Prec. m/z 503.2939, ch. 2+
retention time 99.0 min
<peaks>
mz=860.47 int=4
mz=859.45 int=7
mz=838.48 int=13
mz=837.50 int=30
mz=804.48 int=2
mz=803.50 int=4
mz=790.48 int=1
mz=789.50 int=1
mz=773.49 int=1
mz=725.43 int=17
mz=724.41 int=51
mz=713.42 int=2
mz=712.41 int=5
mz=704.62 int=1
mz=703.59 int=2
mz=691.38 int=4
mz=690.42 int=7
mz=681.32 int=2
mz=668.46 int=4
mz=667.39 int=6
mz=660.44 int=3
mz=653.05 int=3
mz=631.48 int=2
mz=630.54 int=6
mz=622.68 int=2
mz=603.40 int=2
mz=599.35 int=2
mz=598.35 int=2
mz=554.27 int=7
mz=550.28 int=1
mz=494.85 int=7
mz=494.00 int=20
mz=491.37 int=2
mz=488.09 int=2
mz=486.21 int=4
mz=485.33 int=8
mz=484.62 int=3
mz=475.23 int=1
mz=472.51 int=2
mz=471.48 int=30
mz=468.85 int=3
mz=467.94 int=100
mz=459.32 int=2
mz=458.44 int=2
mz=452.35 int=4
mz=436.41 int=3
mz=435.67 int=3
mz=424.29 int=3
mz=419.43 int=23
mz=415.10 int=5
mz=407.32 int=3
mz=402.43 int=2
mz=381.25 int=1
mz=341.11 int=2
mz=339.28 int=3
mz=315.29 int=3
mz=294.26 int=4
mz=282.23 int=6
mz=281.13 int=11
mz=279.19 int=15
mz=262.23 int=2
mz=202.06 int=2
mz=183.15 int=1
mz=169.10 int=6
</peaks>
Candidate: APIGLM[Oxidation]LFK [very strong]
Formula: C48H80N10O11S
Theoretical neutral mass: 1004.5729 Da
Precursor error: +0.4 ppm
Share of listed intensity explained: 65%
Bonds covered: 8 of 8
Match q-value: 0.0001
Precursor neutral mass: 1004.573 Da
Interpreted peaks:
- 169.10: b2
- 282.23: b3
- 294.26: y2
- 339.28: b4
- 407.32: y3
- 419.43: y7++
- 424.29: a5
- 452.35: b5
- 467.94: y8++
- 494.00: prec-H2O++
- 554.27: y4
- 599.35: b6
- 667.39: y5
- 712.41: b7
- 713.42: b7 isotope
- 724.41: y6
- 725.43: y6 isotope
- 837.50: y7
- 838.48: y7 isotope
- 859.45: b8
- 860.47: b8 isotope

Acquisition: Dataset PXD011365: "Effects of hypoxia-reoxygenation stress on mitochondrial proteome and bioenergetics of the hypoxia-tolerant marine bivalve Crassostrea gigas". The sample material stems from Magallana gigas. The sample: material: gill mitochondria; extract: phosphoprotein-enriched mitochondrial proteins. The proteins were cleaved with trypsin. The experiment used CID for fragmentation. Fragment tolerance: 0.5 m/z.